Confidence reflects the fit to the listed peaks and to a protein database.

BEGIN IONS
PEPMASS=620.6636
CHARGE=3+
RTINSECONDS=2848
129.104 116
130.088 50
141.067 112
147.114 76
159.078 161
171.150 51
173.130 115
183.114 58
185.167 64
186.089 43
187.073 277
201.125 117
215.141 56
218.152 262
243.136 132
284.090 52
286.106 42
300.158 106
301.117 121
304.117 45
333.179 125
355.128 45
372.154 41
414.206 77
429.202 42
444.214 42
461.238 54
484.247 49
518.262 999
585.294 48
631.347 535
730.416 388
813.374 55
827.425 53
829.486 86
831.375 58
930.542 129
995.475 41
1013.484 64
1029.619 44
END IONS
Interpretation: GELETSDVVTVVLGQDAK
Match confidence: 99%
Error: +8.9 ppm
Intensity explained: 84%
Backbone bonds with an ion: 13 of 17
Protein: Nectin-4 (NECTIN4, Q96NY8)
Location: 32-49
Species: Homo sapiens
Measured neutral mass: 1858.969 Da
Order taken from the database: G1-E2, T5-V8
Annotated peaks:
518.262	y5
631.347	y6
730.416	y7
187.073	b2
218.152	y2
159.078	a2
243.136	EL internal
930.542	y9
333.179	y3
301.117	GQD internal
201.125	y2-NH3
129.104	y1-H2O
300.158	b3
829.486	y8
147.114	y1
1013.484	b10-H2O
831.375	b8
215.141	EL-CO internal
813.374	b8-H2O
461.238	y4
130.088	y1-NH3
304.117	TSD internal
186.089	GQ internal
286.106	TSD-H2O internal
444.214	y4-NH3
429.202	b4
372.154	GQDA internal

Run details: The sample under study is from Homo sapiens. Fragmentation was carried out by HCD.